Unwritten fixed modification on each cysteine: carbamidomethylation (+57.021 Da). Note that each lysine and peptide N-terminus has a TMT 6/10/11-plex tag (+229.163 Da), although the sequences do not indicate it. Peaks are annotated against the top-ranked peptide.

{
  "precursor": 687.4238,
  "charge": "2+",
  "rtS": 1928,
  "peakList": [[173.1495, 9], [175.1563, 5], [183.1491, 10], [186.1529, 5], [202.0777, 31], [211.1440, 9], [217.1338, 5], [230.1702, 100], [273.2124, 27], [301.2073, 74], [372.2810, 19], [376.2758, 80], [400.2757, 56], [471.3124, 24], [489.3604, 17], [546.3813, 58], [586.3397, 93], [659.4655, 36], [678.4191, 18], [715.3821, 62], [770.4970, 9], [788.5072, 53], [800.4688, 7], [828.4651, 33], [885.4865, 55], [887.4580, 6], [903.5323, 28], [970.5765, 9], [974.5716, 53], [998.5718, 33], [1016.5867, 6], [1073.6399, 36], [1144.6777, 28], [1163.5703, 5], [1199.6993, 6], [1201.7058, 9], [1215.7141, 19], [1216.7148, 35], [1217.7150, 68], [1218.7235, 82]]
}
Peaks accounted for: 230.1702 intact tag, 273.2124 a1, 301.2073 b1, 372.2810 a2, 376.2758 y1, 400.2757 b2, 471.3124 b3, 489.3604 y2, 546.3813 y3, 586.3397 b4, 659.4655 y4, 678.4191 parent-H2O++, 715.3821 b5, 770.4970 y5-H2O, 788.5072 y5, 800.4688 a6, 828.4651 b6, 885.4865 b7, 903.5323 y6, 970.5765 a8, 974.5716 y7, 998.5718 b8, 1073.6399 y8
Top candidate: AVADELGIK, high
Mods: only the fixed ones
Share of listed intensity explained: 74%
Backbone bonds with an ion: 8 of 8
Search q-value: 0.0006

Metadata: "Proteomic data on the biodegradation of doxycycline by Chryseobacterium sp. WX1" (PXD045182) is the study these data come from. This sample is of Chryseobacterium sp. P567 origin. Recorded for this sample: strain: WX1; material: cells; time: 24 h; medium: doxycycline degradation medium. The protease used was trypsin. The fragmentation method was HCD, and the measurements were made on Orbitrap Exploris 480.